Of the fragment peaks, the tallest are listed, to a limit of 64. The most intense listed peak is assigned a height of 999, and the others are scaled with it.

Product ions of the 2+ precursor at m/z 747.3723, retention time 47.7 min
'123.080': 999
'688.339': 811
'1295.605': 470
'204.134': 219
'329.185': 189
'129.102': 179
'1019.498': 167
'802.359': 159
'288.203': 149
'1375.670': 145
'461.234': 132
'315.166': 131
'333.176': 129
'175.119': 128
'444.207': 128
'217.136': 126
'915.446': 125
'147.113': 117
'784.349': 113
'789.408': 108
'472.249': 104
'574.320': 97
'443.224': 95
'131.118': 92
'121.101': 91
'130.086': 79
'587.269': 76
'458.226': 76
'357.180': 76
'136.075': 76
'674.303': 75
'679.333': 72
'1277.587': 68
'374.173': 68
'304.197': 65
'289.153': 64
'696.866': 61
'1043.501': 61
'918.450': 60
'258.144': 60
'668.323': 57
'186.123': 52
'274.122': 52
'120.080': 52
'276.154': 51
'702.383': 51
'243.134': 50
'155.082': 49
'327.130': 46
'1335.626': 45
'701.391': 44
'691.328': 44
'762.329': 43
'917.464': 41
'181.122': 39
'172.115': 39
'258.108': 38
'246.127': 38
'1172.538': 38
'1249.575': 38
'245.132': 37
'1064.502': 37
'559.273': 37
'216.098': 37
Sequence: [+42.0106]-REFTESQLQEGK, 0.90
PTMs: acetylation on the N-terminus
Chemical formula: C63H100N18O24
Calculated monoisotopic mass: 1492.7158 Da
Error: +9.5 ppm
From protein: Transgelin (TAGLN, Q01995)
Residues: 161-172
Organism: Homo sapiens
Observed mass: 1492.730 Da
Residues whose order the peaks leave open: E2-F3
Matched peaks: 1295.605 -> y11+ | 204.134 -> y2+ | 129.102 -> y1-H2O+ | 1019.498 -> y9+ | 461.234 -> y4+ | 315.166 -> y3-H2O+ | 333.176 -> y3+ | 444.207 -> y4-NH3+ | 147.113 -> y1+ | 789.408 -> y7+ | 574.320 -> y5+ | 443.224 -> y4-H2O+ | 130.086 -> y1-NH3+ | 458.226 -> internal ESQL | 1277.587 -> y11-H2O+ | 918.450 -> y8+ | 186.123 -> y2-H2O+ | 120.080 -> immonium F | 702.383 -> y6+

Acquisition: The biological material was derived from Homo sapiens. Experimental condition: clinical group: histologically normal; time: adult; material: prostate; extract: basic reversed-phase peptide fractionation; method: basic reversed-phase fractionation, LTQ Orbitrap Elite; fraction: 13. Digested with trypsin. Acquired with HCD fragmentation.